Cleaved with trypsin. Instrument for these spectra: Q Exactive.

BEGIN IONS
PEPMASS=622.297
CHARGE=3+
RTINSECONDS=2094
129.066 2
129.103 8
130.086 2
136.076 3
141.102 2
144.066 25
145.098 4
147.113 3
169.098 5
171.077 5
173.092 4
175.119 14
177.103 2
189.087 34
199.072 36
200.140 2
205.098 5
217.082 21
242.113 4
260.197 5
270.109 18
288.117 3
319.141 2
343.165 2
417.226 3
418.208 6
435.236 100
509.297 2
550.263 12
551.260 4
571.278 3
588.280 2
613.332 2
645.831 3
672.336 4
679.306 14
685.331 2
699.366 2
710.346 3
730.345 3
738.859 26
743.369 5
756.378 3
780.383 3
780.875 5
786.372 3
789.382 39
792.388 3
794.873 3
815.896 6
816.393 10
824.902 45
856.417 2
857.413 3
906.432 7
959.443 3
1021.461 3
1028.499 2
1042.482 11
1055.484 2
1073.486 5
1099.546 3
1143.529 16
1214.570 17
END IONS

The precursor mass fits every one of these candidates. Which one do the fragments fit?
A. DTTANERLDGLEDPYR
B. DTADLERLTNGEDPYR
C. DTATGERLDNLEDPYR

C. b and y ions with a match: 9 for A, 8 for B and 16 for C.

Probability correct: 99%
Assigned peaks: imm(Y) = 136.076 | int(TA-28) = 145.098 | int(TA) = 173.092 | y1 = 175.119 | a2 = 189.087 | b2-18 = 199.072 | b2 = 217.082 | b3-18 = 270.109 | b3 = 288.117 | y3-18 = 417.226 | y3-17 = 418.208 | y3 = 435.236 | y4 = 550.263 | y10(2+) = 645.831 | y5 = 679.306 | y11(2+) = 710.346 | y12-17(2+) = 730.345 | y12(2+) = 738.859 | y13-18(2+) = 780.383 | y13-17(2+) = 780.875 | y13(2+) = 789.382 | y6 = 792.388 | y14-18(2+) = 815.896 | y14-17(2+) = 816.393 | y14(2+) = 824.902 | y7 = 906.432 | b9 = 959.443 | y8 = 1021.461 | b10-18 = 1055.484 | b10 = 1073.486